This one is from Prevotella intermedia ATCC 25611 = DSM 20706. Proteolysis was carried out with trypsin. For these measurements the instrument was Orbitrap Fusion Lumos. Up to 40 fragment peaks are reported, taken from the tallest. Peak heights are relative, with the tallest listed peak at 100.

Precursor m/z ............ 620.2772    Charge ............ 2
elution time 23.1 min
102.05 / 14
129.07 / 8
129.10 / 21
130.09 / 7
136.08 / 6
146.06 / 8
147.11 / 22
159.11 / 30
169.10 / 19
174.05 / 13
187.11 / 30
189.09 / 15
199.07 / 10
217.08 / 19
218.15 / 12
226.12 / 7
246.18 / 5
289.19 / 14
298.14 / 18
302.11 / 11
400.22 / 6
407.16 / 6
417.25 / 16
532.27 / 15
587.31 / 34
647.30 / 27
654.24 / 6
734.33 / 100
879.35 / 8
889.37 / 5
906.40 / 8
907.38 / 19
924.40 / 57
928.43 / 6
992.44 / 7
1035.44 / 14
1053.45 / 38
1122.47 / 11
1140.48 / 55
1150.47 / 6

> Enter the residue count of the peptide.
11 amino acid residues.

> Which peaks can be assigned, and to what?
102.05 immonium E; 129.10 y1-H2O; 130.09 y1-NH3; 147.11 y1; 159.11 a2; 169.10 b2-H2O; 187.11 b2; 189.09 internal-SE-CO; 199.07 internal-SE-H2O; 217.08 internal-SE; 218.15 y2; 289.19 y3; 298.14 b3-H2O; 400.22 y4-NH3; 407.16 internal-SEW(kyn); 417.25 y4; 532.27 y5; 647.30 y6; 734.33 y7; 906.40 y8-H2O; 907.38 y8-NH3; 924.40 y8; 1035.44 y9-H2O; 1053.45 y9; 1122.47 y10-H2O; 1140.48 y10

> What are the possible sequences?
1. VSEW(kyn)SDDQAAK [0.90]